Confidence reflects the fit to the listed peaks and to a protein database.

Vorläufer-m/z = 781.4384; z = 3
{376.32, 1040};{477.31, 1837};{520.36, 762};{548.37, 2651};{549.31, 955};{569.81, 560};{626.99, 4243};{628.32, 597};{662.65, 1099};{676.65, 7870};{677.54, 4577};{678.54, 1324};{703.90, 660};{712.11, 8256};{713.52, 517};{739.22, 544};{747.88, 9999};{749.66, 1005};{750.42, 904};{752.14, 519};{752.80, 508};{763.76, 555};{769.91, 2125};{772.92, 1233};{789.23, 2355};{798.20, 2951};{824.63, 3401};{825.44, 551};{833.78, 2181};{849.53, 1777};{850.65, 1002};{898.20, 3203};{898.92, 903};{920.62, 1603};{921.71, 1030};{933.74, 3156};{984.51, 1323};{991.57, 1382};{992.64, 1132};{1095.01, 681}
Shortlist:
* (+229.16)-K(+229.16)YC(+57.02)Q(+0.98)VNVAATAEATK(+229.16) [probable]
Chemical formula: C94[13C]12H175N22[15N]3O31S
Calculated mass: 2341.2920 Da
Share of listed intensity explained: 74%
Backbone bonds with an ion: 11 of 14
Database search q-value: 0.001
Taxon: Paratrimastix pyriformis
Fragment ions: b9^2 (747.88), b8^2 (712.11), b7^2 (676.65), b6^2 (626.99), b11-H2O^2 (824.63), b12^2 (898.20), b13^2 (933.74), b10^2 (798.20), y3 (548.37), b11^2 (833.78), y2 (477.31), y6 (849.53), y7 (920.62), y8 (991.57), b14^2 (984.51), y1 (376.32), y7 iso1 (921.71), y6 iso1 (850.65), y3 iso1 (549.31), b4^2 (520.36), b5^2 (569.81)

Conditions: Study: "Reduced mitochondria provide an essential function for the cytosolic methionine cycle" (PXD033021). The origin of the sample is Paratrimastix pyriformis. Sample details: material: cells; tmt channels: differential centrifugation subcellular fractions (LOPIT). Cleaved with trypsin. The fragmentation method was CID, and the measurements were made on Orbitrap Fusion. Fragments were measured at unit resolution, so match them within 0.5 m/z.